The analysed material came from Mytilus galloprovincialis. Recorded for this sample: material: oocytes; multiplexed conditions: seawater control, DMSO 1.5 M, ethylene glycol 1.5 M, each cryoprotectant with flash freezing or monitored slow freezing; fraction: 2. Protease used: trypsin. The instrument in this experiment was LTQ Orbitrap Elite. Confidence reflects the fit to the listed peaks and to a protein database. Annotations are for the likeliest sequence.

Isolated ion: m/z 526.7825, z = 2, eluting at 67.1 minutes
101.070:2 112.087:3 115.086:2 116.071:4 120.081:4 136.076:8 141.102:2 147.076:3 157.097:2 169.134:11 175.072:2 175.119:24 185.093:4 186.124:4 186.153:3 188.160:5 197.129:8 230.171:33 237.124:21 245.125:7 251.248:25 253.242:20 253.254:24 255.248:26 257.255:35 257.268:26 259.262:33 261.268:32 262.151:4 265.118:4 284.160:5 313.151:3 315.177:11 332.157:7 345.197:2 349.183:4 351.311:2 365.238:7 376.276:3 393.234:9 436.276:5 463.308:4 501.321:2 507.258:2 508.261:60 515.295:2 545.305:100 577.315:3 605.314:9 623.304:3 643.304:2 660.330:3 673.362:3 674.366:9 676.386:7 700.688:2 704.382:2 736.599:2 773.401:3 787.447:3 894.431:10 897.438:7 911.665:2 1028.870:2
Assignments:
  175.119 y1
  262.151 y2
  349.183 y3
  545.305 y5
  660.330 y6
  393.234 b1
  508.261 b2
  605.314 b3
  704.382 b4
  245.125 y2-NH3
  332.157 y3-NH3
  643.304 y6-NH3
  773.401 b5-H2O
  365.238 a1
  577.315 a3
  676.386 a4
  284.160 int PVS
  112.087 imm R-NH3
  136.076 imm Y
  230.171 whole tag
Leading candidate: (+229.16)-YDPVSSR [high, 99%]
Error: +0.3 ppm
Source protein: Phosphatidylinositol 4-kinase type 2 (MGAL_10B006427, A0A8B6FSX9)
Position in protein: 276-282
Neutral mass: 1051.550 Da
Order not fixed by the main ion series: none